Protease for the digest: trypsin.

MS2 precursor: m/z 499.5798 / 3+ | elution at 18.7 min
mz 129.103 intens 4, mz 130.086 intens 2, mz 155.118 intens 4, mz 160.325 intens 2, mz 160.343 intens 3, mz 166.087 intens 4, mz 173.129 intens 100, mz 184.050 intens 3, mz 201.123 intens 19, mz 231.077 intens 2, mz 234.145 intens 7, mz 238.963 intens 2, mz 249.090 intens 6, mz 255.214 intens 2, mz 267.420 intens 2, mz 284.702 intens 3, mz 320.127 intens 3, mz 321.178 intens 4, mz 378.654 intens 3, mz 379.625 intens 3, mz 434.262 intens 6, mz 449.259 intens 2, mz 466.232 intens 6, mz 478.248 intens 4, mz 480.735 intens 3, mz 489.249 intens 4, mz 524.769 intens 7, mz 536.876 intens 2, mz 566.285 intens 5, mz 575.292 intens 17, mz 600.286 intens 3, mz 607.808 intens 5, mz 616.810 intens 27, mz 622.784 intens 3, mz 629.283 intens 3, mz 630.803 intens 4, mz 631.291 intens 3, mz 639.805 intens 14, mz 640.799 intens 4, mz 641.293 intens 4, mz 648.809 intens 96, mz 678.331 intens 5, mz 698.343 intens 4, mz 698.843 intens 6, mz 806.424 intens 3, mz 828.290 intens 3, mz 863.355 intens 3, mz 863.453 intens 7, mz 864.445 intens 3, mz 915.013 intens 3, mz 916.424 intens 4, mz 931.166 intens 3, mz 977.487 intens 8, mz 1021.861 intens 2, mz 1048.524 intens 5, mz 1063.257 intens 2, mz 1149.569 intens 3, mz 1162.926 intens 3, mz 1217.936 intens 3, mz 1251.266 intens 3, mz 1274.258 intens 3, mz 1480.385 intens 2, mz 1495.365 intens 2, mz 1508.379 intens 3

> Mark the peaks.
a2	173.13
y12(2+)	648.81
y12-CH4SO(2+)	616.81
b2	201.12
y11(2+)	575.29
y12-H2O(2+)	639.81
y9	977.49
y10(2+)	524.77
y2	234.15
y8	863.45
y13(2+) iso1	698.84
y4	434.26
int(M[Oxidation]T)	249.09
y6	678.33
y10	1048.52
y11-H2O(2+)	566.29
y1-H2O	129.10
y9(2+)	489.25
y13(2+)	698.34
y3	321.18
parent-CH4SO(3+)	478.25
y11	1149.57
y9-NH3(2+)	480.74
y7	806.42
int(M[Oxidation]TA)	320.13
y1-NH3	130.09

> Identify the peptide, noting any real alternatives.
TVM[Oxidation]TANGKEDLSSK
P(correct): 99%

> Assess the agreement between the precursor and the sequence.
The calculated m/z comes out at 499.5802, for an error of -0.8 ppm.